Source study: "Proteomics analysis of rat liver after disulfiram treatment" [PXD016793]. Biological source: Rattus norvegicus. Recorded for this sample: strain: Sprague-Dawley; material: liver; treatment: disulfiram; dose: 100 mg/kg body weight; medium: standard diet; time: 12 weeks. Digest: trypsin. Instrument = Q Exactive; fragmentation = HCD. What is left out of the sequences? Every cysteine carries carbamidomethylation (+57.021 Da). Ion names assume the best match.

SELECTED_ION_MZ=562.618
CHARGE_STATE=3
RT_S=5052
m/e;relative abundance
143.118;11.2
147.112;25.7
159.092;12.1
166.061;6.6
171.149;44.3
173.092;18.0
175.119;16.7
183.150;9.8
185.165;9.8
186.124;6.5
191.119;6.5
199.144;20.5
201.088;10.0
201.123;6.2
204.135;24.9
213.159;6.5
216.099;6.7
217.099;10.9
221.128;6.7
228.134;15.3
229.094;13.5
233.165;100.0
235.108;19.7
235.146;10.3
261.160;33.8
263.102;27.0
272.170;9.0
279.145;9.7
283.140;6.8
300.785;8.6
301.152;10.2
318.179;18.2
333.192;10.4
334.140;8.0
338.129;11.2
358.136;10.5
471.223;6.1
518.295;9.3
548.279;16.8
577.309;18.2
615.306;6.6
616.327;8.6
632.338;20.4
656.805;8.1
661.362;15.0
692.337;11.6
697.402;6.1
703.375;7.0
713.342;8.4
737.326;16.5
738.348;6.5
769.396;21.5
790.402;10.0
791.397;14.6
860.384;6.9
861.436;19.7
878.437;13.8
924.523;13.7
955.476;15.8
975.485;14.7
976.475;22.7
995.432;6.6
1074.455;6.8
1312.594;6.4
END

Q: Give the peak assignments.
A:
147.112  y1
204.135  y2
318.179  y3
518.295  y5
632.338  y6
769.396  y7
955.476  y8
1312.594  y11
656.805  y11(2+)
713.342  y12(2+)
261.160  b2
186.124  y2-H2O
301.152  y3-NH3
615.306  y6-NH3
233.165  a2
358.136  int(NNE)
471.223  int(INNE)
159.092  imm. W

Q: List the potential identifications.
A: IFINNEWHNSLNGK [firm]

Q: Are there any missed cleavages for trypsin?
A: The peptide contains none.